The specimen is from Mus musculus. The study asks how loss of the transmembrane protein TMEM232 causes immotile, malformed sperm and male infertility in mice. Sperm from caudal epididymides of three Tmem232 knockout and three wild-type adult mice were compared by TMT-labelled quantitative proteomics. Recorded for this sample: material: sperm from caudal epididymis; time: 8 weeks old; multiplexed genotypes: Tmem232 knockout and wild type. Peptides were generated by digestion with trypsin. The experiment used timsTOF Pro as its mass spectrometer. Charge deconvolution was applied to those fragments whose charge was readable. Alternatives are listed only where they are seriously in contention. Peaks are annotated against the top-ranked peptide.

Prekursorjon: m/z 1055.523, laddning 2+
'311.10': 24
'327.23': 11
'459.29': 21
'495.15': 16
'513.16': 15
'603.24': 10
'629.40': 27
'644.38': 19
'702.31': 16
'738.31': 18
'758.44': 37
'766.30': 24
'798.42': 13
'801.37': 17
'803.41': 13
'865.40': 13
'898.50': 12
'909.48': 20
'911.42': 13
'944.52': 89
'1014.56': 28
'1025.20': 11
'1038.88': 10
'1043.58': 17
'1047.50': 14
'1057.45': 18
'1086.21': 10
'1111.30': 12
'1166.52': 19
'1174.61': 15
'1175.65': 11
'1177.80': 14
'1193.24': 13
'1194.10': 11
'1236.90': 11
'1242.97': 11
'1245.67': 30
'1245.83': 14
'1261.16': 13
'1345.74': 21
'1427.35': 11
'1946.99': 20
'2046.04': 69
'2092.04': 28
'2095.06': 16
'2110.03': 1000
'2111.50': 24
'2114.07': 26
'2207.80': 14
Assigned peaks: 2110.03: p, 944.52: y8, 758.44: y7, 1245.67: y11, 629.40: y6, 766.30: b7, 311.10: b2, 459.29: y4, 1946.99: y18, 1166.52: b11, 738.31: a7, 1043.58: y9, 495.15: b4-H2O, 702.31: b7-CH4SO, 513.16: b4, 1174.61: y10
Sequence: YM[+15.9949]N[+0.9840]SGPVVAMVWEGLNVVK [95%]
PTMs: oxidation on M2 and deamidation on N3
Monoisotopic mass: 2109.0275 Da
Share of listed intensity explained: 72%
Bond coverage: 11 of 18
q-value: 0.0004
Precursor neutral mass: 2109.031 Da